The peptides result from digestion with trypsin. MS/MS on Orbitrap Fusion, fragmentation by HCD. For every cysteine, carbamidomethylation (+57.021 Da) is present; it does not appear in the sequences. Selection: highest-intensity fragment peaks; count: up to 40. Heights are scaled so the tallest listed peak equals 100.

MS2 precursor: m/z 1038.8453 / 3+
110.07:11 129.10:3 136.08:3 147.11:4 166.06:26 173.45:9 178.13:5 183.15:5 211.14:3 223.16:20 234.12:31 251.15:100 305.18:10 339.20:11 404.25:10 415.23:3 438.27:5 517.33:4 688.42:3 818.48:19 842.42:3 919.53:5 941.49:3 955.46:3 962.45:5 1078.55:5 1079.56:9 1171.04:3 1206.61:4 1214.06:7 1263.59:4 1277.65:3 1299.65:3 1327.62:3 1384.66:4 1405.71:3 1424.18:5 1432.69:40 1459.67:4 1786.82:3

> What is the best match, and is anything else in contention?
1) LHPLQVSWMVHGAAQCGYCTPGFIVSAK (99%)

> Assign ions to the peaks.
  110.07 imm H
  129.10 y1-H2O
  136.08 imm Y
  147.11 y1
  183.15 internal PL-CO
  211.14 internal PL
  223.16 a2
  251.15 b2
  305.18 y3
  339.20 internal PLQ
  404.25 y4
  415.23 internal PGFI
  438.27 internal PLQV
  517.33 y5
  688.42 b6
  818.48 y8
  919.53 y9
  955.46 y26³⁺
  962.45 y18²⁺
  1079.56 y10
  1214.06 y22²⁺
  1263.59 y23²⁺
  1299.65 y12
  1327.62 y24²⁺
  1424.18 y26-NH3²⁺
  1432.69 y26²⁺
  1459.67 y13
  1786.82 y17